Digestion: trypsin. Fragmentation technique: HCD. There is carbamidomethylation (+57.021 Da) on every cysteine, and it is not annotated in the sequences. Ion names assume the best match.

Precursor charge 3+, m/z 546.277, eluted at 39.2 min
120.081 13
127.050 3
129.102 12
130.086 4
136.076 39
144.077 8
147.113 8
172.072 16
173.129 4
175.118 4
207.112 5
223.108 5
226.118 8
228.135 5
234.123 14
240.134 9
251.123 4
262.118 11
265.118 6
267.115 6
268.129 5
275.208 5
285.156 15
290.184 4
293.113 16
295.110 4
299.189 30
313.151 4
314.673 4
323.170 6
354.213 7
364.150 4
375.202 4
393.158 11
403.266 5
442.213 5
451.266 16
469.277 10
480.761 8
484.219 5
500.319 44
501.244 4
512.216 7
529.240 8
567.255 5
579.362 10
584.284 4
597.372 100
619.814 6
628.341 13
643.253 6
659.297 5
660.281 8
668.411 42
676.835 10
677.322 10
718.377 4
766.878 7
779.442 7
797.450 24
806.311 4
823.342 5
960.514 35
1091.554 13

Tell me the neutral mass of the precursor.
Subtract 1.00728 from the m/z and multiply the result by 3: 1635.809 Da.

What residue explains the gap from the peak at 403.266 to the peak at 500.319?
A gap of 97.053 fits proline (P), residue mass 97.053.

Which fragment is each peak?
y1 +K 147.113, y2 +K 275.208, y4 +GA 403.266, y5 +P 500.319, y6 +P 597.372, y6^2 299.189, y7 +A 668.411, y8 +E 797.450, y9 +Y 960.514, y9^2 480.761, y10 +M 1091.554, y11^2 +F 619.814, y12^2 +N 676.835, b2 +NG 172.072, b3 +L 285.156, y1-18 129.102, y1-17 130.086, y8-18 779.442, b3-17 268.129, b5-17 529.240, b6-18 659.297, b6-17 660.281, b7-17 823.342, a2 144.077, internal PGA 226.118, internal LN 228.135, internal NF-28 234.123, internal NF 262.118, internal YE-28 265.118, internal MY-28 267.115, internal YE 293.113, internal MY 295.110, internal APPG 323.170, internal PGAK 354.213, internal YEA 364.150, internal LNF 375.202, internal NFM 393.158, internal PPGAK 451.266, imm. F 120.081, imm. Y 136.076

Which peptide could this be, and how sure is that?
1. NGLNFMYEAPPGAKK	0.99

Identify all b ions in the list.
b2 and b3.

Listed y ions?
y1, y2, y4, y5, y6, y7, y8, y9, y10, y11 and y12.